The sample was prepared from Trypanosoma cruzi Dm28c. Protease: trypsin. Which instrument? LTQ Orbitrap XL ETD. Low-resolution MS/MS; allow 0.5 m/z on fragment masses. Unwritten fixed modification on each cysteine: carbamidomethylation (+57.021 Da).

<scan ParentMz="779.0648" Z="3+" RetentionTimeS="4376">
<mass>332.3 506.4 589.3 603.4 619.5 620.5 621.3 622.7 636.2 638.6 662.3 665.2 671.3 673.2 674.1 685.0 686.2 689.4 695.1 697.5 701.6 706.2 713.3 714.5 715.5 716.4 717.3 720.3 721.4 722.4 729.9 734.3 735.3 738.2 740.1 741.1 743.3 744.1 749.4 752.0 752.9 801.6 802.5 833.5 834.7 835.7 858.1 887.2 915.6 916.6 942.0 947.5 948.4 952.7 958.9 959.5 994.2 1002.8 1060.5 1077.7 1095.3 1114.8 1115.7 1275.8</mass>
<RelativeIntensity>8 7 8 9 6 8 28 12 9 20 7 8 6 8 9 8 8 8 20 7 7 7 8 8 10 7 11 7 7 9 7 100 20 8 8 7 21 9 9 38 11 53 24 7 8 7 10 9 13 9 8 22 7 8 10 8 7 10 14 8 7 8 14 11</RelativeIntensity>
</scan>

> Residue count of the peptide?
Its length is 21 residues.

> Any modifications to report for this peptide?
Nope.

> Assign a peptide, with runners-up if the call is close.
FADRETVIDEVINVIDSSNAK (prob. 99%)

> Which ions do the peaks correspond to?
y7 734.3 | b14++ 801.6 | b13++ 752.0 | y6 621.3 | y9 947.5 | y7 isotope 735.3 | b11++ 638.6 | b12++ 695.1 | y10 1060.5 | b16++ 915.6 | b17++ 958.9 | b18++ 1002.8 | b15++ 858.1 | y3 332.3 | b6 720.3 | y8 833.5 | y9 isotope 948.4 | y5 506.4

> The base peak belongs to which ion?
Assignment for m/z 734.3: y7, i.e. the last 7 residues (IDSSNAK), charge 1+.